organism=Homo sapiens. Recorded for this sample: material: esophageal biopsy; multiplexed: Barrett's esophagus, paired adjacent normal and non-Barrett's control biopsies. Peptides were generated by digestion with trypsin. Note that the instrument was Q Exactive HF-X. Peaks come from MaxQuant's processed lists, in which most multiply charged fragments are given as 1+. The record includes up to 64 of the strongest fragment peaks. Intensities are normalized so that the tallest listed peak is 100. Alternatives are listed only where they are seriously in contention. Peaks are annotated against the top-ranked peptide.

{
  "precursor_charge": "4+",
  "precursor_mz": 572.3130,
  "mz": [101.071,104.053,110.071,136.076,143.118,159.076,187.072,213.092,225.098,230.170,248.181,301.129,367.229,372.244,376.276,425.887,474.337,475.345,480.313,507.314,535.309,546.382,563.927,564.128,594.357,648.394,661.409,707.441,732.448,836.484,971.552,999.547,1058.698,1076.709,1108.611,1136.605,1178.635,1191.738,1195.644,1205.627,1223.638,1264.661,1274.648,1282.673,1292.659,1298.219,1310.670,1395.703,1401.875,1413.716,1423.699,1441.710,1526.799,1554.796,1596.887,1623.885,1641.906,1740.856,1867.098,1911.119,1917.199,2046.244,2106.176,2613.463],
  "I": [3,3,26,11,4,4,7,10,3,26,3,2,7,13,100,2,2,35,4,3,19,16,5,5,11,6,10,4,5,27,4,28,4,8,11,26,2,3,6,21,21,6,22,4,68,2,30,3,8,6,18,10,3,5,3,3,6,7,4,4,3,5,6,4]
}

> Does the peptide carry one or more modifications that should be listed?
Yes. On the peptide: a TMT 6/10/11-plex tag on the N-terminus and a TMT 6/10/11-plex tag on K16.

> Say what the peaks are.
y1 +K[TMT6plex] at 376.276, y2 +V at 475.345, y3 +A at 546.382, y4 +D at 661.409, y5 +A at 732.448, b1 +[TMT6plex]-H at 367.229, b2 +L at 480.313, b3 +N at 594.357, b4 +L at 707.441, b5 +E at 836.484, b6 +Y at 999.547, b7 +H at 1136.605, b8 +S at 1223.638, b9 +S at 1310.670, b10 +M at 1441.710, b11 +I at 1554.796, b13 +AD at 1740.856, b8-H2O at 1205.627, b9-H2O at 1292.659, b10-H2O at 1423.699, a6 at 971.552, a7 at 1108.611, a8 at 1195.644, a9 at 1282.673, a10 at 1413.716, a11 at 1526.799, internal AD-CO at 159.076, internal AD at 187.072, internal HS at 225.098, internal YH at 301.129, Imm-M at 104.053, Imm-H at 110.071, Imm-Y at 136.076, tag ion at 230.170

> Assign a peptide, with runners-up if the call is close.
[TMT6plex]-HLNLEYHSSMIADAVK[TMT6plex] 99%

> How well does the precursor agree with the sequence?
The computed m/z is 572.3134; the error is therefore -0.7 ppm.

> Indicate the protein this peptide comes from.
Isocitrate dehydrogenase [NAD] subunit beta, mitochondrial (IDH3B, O43837), residues 335 to 350.